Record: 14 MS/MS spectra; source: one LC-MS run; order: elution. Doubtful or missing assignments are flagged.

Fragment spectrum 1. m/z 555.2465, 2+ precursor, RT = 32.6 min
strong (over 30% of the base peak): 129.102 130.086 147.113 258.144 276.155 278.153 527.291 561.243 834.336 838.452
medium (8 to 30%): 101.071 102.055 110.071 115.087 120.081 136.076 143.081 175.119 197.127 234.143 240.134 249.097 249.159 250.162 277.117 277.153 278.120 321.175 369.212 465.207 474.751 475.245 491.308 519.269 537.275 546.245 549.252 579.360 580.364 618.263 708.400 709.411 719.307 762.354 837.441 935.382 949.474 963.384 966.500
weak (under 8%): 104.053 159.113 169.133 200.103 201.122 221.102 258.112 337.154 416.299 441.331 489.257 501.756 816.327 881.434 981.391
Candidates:
- [Formyl]-RFNDGTDEK	75%
Peak identities:
834.336  b7
129.102  y1-18
147.113  y1
258.144  y2-18
561.243  b4
130.086  y1-17
276.155  y2
963.384  b8
102.055  imm(E)
546.245  parent-18^2
935.382  a8
549.252  y5
120.081  imm(F)
618.263  b5
719.307  b6
816.327  b7-18

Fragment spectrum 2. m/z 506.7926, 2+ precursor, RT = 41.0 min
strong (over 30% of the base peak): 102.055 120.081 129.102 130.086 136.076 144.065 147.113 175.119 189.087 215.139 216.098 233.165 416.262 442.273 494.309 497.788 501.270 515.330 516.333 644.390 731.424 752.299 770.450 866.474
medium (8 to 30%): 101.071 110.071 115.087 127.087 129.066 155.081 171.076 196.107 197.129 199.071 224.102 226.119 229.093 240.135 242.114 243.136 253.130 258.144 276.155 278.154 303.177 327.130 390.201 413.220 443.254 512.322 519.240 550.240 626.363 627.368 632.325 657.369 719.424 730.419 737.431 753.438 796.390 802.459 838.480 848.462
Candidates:
- ELIRKN[Ammonia-loss]EK	70%
Peak identities:
215.139  a2
497.788  parent-18^2
129.102  y1-18
770.450  y6
147.113  y1
130.086  y1-17
866.474  b7
494.309  b4-18
102.055  a1
442.273  y7^2
501.270  y4
258.144  y2-18
737.431  b6
657.369  y5
512.322  b4
243.136  b2
719.424  b6-18
838.480  a7
848.462  b7-18
276.155  y2

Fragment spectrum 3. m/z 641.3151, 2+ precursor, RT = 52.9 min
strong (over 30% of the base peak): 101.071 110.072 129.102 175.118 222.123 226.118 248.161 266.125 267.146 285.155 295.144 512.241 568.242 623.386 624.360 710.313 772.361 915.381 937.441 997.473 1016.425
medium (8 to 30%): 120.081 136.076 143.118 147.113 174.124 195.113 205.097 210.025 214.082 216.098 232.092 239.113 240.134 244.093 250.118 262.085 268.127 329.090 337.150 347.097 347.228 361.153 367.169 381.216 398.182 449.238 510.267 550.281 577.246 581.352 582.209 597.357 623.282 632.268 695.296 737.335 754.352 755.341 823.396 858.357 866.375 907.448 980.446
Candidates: no reliable match

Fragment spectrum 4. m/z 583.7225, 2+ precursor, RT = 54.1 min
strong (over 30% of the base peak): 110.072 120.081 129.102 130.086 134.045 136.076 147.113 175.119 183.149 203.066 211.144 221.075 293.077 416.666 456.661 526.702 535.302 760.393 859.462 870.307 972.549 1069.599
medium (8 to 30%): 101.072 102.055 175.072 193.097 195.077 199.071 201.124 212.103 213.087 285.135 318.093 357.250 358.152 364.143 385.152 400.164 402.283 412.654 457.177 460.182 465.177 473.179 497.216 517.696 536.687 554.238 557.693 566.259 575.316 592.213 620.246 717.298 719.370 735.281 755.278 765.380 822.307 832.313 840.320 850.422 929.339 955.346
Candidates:
- NPDFHGYDSD	99%
Precursor error: -0.7 ppm | Protein: NADH dehydrogenase [ubiquinone] 1 beta subcomplex subunit 11, mitochondrial (Ndufb11, O09111) | Protein positions: 68-77 | Peptide ends: one end was not made by the enzyme
Peak identities:
134.045  y1
221.075  y2
136.076  imm(Y)
110.072  imm(H)
203.066  y2-18
120.081  imm(F)
526.702  y9^2
517.696  y9-18^2
195.077  b2-17
358.152  internal HGY
473.179  internal HGYD
929.339  b8-17
497.216  internal PDFH
822.307  y7-18
457.177  b4-17
465.177  b8-17^2
955.346  y8
212.103  b2
840.320  y7
318.093  y3-18
400.164  internal DFH
717.298  internal PDFHGY
554.238  internal PDFHG

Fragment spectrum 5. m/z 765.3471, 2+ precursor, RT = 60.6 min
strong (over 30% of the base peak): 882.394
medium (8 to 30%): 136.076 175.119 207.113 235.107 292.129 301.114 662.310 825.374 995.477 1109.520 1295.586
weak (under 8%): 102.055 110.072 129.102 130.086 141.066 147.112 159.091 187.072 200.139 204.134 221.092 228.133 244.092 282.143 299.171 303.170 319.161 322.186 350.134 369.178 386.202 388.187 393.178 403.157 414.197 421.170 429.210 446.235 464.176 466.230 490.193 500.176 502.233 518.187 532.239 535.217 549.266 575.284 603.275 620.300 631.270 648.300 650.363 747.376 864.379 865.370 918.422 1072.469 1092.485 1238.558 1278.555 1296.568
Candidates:
- AYGENIGYSEK[Formyl]DR	90%
Precursor error: +0.2 ppm | Protein: Sodium/potassium-transporting ATPase subunit beta-1 (Atp1b1, P14094) | Protein positions: 279-291
Peak identities:
882.394  y7
207.113  a2
136.076  imm(Y)
1109.520  y9
662.310  y5
995.477  y8
1295.586  y11
175.119  y1
825.374  y6
301.114  internal GEN
235.107  b2
292.129  b3
518.187  b5-17
187.072  internal GE
446.235  y3
350.134  internal YGE
648.300  b6
200.139  internal NI-28
535.217  b5
1238.558  y10
393.178  a4
864.379  y7-18
620.300  a6
228.133  internal NI
244.092  internal EN
1092.485  y9-17
414.197  internal GENI
421.170  b4
221.092  internal YG
631.270  b6-17
429.210  y3-17
865.370  y7-17
1278.555  y11-17
403.157  b4-18
464.176  internal YGEN
102.055  imm(E)

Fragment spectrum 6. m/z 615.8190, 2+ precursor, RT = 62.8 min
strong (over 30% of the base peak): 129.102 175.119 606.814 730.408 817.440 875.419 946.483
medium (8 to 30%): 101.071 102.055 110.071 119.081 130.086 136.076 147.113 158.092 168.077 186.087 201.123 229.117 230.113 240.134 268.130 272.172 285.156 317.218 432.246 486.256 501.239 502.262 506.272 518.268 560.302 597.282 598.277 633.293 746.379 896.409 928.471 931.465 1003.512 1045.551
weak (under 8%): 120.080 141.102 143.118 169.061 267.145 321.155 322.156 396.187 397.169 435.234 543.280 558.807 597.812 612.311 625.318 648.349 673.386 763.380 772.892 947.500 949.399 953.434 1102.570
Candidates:
- QGVESGLQN[Deamidated]GLK	99%
Precursor error: -1.4 ppm | Protein: Sodium-coupled monocarboxylate transporter 2 (Slc5a12, Q49B93) | Protein positions: 580-591
Peak identities:
129.102  y1-18
606.814  parent-18^2
817.440  y8
946.483  y9
730.408  y7
317.218  y3
147.113  y1
268.130  b3-17
201.123  internal VE-28
186.087  b2
285.156  b3
102.055  imm(E)
432.246  y4
168.077  b2-18
560.302  y5
928.471  y9-18
130.086  y1-17
1045.551  y10
101.071  a1
229.117  internal VE
158.092  a2
896.409  b9-18
1102.570  y11
953.434  b10-18
543.280  y5-17
169.061  b2-17
396.187  b4-18
397.169  b4-17
267.145  b3-18
673.386  y6

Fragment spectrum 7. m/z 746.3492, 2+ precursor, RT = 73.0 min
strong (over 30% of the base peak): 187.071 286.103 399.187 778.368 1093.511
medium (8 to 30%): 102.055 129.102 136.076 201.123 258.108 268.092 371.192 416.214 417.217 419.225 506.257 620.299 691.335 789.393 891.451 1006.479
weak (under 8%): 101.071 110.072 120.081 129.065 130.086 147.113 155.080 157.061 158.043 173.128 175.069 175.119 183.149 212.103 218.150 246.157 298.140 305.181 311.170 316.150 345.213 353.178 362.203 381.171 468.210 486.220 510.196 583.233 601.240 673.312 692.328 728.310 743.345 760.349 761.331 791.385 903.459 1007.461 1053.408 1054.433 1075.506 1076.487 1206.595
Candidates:
- [Formyl]-AGEISDLSANSGGSAK	85%
Precursor error: -0.7 ppm | Protein: Sodium/potassium-transporting ATPase subunit gamma (Fxyd2, Q04646) | Protein positions: 2-17
Peak identities:
286.103  b3
1093.511  y12
778.368  y9
399.187  b4
187.071  internal GE
691.335  y8
891.451  y10
1006.479  y11
102.055  imm(E)
620.299  y7
268.092  b3-18
371.192  a4
258.108  a3
506.257  y6
129.102  y1-18
419.225  y5
201.123  y2-17
486.220  b5
157.061  b2
583.233  b6-18
1206.595  y13
147.113  y1
316.150  internal ISD
1075.506  y12-18
1076.487  y12-17
468.210  b5-18
362.203  y4
218.150  y2
305.181  y3
130.086  y1-17
601.240  b6
298.140  internal ISD-18
129.065  a2

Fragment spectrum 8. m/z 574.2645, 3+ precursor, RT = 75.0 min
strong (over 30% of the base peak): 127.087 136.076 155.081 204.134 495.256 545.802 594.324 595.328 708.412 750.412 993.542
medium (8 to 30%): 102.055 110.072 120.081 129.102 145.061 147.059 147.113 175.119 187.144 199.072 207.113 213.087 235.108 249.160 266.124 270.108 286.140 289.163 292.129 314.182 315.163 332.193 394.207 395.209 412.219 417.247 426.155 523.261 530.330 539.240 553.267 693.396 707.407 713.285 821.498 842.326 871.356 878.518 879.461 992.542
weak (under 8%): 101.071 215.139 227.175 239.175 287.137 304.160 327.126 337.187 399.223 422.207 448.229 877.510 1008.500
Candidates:
- HQC[Carbamidomethyl]LC[Propionamide]EEGYILER	90%
Precursor error: +0.5 ppm | Protein: Low-density lipoprotein receptor-related protein 2 (Lrp2, A2ARV4) | Protein positions: 368-380
Peak identities:
136.076  imm(Y)
750.412  y6
530.330  y4
417.247  y3
175.119  y1
102.055  imm(E)
879.461  y7
266.124  b2
110.072  imm(H)
693.396  y5
539.240  b4
713.285  b5
426.155  b3
842.326  b6
101.071  imm(Q)
1008.500  y8
304.160  y2
287.137  y2-17

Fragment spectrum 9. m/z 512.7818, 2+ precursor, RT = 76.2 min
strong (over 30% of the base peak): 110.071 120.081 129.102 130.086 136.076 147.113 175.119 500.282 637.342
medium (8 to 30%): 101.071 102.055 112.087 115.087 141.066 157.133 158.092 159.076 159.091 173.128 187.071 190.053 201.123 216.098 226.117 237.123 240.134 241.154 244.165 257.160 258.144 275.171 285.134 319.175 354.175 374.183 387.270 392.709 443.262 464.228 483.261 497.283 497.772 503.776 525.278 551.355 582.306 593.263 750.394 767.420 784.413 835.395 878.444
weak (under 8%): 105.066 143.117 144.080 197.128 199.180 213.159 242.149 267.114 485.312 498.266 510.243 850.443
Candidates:
- [Formyl]-LVFHGPAQK	85%
Precursor error: -1.1 ppm | Protein: Broad substrate specificity ATP-binding cassette transporter ABCG2 (Abcg2, Q7TMS5) | Protein positions: 263-271
Peak identities:
110.071  imm(H)
120.081  imm(F)
129.102  y1-18
500.282  y5
147.113  y1
637.342  y6
130.086  y1-17
582.306  b5
784.413  y7
319.175  y6^2
750.394  b7
525.278  b4
241.154  b2
258.144  y2-17
101.071  imm(Q)
443.262  y4
392.709  y7^2
285.134  internal FH
878.444  b8
503.776  parent-18^2
483.261  y5-17
226.117  internal GPA
257.160  y2-18
354.175  internal GPAQ
275.171  y2
213.159  a2

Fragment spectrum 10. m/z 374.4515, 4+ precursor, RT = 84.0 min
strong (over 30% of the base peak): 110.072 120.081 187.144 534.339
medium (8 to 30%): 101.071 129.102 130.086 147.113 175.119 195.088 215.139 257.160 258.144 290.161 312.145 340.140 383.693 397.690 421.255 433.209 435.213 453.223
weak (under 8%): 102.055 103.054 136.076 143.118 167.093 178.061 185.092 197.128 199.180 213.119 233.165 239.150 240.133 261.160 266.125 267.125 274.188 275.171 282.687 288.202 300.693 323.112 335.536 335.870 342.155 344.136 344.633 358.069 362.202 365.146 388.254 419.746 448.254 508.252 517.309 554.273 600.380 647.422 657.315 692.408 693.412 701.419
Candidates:
- HW[Oxidation]LFGHALEIQK	60%
- H[Oxidation]WLFGHALEIQK	15%
Too few site-determining ions to place the modification firmly.
Peak identities under the best match:
120.081  imm(F)
110.072  imm(H)
340.140  b2
129.102  y1-18
397.690  b6^2
433.209  b7^2
258.144  y2-17
257.160  y2-18
147.113  y1
435.213  b3-18
453.223  b3
130.086  y1-17
101.071  imm(Q)
312.145  a2
448.254  y8^2
102.055  imm(E)
701.419  y6
266.125  internal GHA
657.315  b5
275.171  y2
388.254  y3
342.155  internal FGH
419.746  y7^2
554.273  b9^2

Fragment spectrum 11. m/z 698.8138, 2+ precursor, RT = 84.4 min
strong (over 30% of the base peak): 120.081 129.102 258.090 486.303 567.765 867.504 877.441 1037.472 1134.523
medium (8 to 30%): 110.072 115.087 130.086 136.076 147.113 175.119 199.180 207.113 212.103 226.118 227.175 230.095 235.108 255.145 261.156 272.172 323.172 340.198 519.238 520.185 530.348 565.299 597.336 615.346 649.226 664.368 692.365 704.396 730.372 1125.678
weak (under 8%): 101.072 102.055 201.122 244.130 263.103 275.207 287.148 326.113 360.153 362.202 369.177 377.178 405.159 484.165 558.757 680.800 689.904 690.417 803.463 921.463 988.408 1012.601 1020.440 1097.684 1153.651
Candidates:
- [Formyl]-SFPC[Carbamidomethyl]FDEPNKK	90%
Precursor error: +0.1 ppm | Protein: Glutamyl aminopeptidase (Enpep, P16406) | Protein positions: 222-232
Peak identities:
120.081  imm(F)
567.765  y9^2
1134.523  y9
129.102  y1-18
486.303  y4
1037.472  y8
877.441  y7
258.090  internal PC[Carbamidomethyl]
520.185  b4
147.113  y1
730.372  y6
340.198  internal PNK
230.095  internal PC[Carbamidomethyl]-28
615.346  y5
597.336  y5-18
235.108  a2
649.226  internal PC[Carbamidomethyl]FDE
519.238  y8^2
130.086  y1-17
212.103  internal PN
275.207  y2
558.757  y9-18^2
405.159  internal FPC[Carbamidomethyl]
360.153  b3
263.103  b2
1020.440  y8-17
102.055  imm(E)

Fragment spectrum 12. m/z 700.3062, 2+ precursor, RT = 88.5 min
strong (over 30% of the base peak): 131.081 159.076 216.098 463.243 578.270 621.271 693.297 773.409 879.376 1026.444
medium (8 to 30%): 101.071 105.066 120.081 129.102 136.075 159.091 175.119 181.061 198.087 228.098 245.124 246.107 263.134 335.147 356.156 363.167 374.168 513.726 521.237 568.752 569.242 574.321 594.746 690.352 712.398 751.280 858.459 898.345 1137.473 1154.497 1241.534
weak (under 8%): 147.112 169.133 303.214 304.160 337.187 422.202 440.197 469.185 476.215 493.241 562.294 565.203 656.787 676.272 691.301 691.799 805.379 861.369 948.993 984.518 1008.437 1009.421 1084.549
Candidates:
- SASQFWDDC[Carbamidomethyl]RK	99%
Precursor error: -0.6 ppm | Protein: Long-chain fatty acid transport protein 2 (Slc27a2, O35488) | Protein positions: 293-303 | Peptide ends: one end was not made by the enzyme
Peak identities:
879.376  y6
1026.444  y7
159.076  b2
693.297  y5
463.243  y3
216.098  internal SQ
131.081  a2
621.271  y9^2
578.270  y4
569.242  y8-17^2
1241.534  y9
356.156  b4-18
513.726  y7^2
159.091  imm(W)
101.071  imm(Q)
521.237  b5
129.102  y1-18
374.168  b4
120.081  imm(F)
246.107  b3
228.098  b3-18
198.087  internal SQ-18
1154.497  y8
568.752  y8-18^2
363.167  internal SQF
1137.473  y8-17
147.112  y1
656.787  y10^2
493.241  a5
1008.437  y7-18
861.369  y6-18
691.799  parent-18^2 13C
1009.421  y7-17
303.214  y2
691.301  parent-18^2
676.272  y5-17

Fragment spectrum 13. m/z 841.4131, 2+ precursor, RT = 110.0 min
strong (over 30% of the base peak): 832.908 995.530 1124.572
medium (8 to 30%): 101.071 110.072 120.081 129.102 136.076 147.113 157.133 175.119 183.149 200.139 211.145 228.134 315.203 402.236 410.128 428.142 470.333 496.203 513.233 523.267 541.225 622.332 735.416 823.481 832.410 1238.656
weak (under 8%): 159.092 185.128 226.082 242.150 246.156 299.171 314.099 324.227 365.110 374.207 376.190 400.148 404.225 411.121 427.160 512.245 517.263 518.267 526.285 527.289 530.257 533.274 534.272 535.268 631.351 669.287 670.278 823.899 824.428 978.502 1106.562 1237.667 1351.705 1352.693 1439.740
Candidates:
- QN[Deamidated]SNIEPYLVFSNR	85%
- QNSN[Deamidated]IEPYLVFSNR	5%
Too few site-determining ions to place the modification firmly.
Precursor error: +0.5 ppm | Protein: Low-density lipoprotein receptor-related protein 2 (Lrp2, A2ARV4) | Protein positions: 3195-3208
Peak identities under the best match:
995.530  y8
832.908  parent-17^2
1124.572  y9
428.142  b4-17
541.225  b5-17
832.410  parent-18^2
175.119  y1
523.267  y4
120.081  imm(F)
136.076  imm(Y)
622.332  y5
228.134  internal NI
101.071  a1
200.139  internal NI-28
735.416  y6
376.190  y3
314.099  b3-17
1106.562  y9-18
669.287  b6-18
1237.667  y10
226.082  b2-18
978.502  y8-17
374.207  internal PYL
427.160  b4-18
670.278  b6-17
1351.705  y11

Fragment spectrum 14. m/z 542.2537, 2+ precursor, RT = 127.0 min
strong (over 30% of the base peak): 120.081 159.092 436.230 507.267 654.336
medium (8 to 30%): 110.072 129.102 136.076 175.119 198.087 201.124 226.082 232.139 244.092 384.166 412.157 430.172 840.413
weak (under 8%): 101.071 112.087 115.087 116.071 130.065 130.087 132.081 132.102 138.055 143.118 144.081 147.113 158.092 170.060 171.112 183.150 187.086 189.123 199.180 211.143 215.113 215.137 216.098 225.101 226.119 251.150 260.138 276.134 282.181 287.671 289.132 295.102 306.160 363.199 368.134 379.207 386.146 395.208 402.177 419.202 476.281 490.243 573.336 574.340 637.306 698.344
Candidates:
- [Formyl]-GGTWFAGFGR	85%
Precursor error: -0.5 ppm | Protein: NADH dehydrogenase [ubiquinone] flavoprotein 1, mitochondrial (Ndufv1, Q91YT0) | Protein positions: 258-267
Peak identities:
159.092  imm(W)
654.336  y6
507.267  y5
436.230  y4
120.081  imm(F)
412.157  b4-18
840.413  y7
175.119  y1
244.092  b3
226.082  b3-18
430.172  b4
232.139  y2
216.098  a3
215.113  y2-17
158.092  y1-17
379.207  y3
402.177  a4
637.306  y6-17
276.134  internal FAG
419.202  y4-17
490.243  y5-17
112.087  imm(R-17)

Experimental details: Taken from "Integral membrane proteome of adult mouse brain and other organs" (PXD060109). The biological source of the sample is Mus musculus. Protease: trypsin.